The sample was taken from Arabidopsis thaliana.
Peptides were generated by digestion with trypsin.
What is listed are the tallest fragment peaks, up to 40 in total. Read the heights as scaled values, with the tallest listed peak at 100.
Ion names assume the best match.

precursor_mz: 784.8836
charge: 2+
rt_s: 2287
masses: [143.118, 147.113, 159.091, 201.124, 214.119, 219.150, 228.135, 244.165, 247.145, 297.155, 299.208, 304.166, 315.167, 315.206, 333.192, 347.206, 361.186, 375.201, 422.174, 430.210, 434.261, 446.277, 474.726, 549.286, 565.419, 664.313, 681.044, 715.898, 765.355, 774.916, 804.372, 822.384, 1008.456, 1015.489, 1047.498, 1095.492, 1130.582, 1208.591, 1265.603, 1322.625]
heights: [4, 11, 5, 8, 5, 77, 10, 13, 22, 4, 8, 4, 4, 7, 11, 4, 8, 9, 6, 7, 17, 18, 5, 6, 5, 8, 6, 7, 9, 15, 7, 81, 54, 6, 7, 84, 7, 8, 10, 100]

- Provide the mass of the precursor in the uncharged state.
  Taking the proton mass 1.00728 off the m/z and then multiplying by 2 gives 1567.753 Da.

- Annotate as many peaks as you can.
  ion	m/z
y1 +K	147.113
y4 +SSL	434.261
y5 +D	549.286
y6 +D	664.313
y7 +T	765.355
y8 +G	822.384
y9 +W	1008.456
y10 +S	1095.492
y11 +L	1208.591
y12 +G	1265.603
y13 +G	1322.625
b2 +FV	247.145
b3 +G	304.166
b4 +G	361.186
y8-H2O	804.372
a2	219.150
a4	333.192
int. LS	201.124
int. VGG	214.119
int. GGL	228.135
int. GGLS	315.167
W immonium	159.091

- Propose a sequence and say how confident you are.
  - FVGGLSWGTDDSSLK [99%]

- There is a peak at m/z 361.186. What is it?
  That peak, m/z 361.186, is b4: the first 4 residues (FVGG), charge 1+.

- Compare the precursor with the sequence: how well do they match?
  That is an error of +0.5 ppm, since the calculated m/z is 784.8832.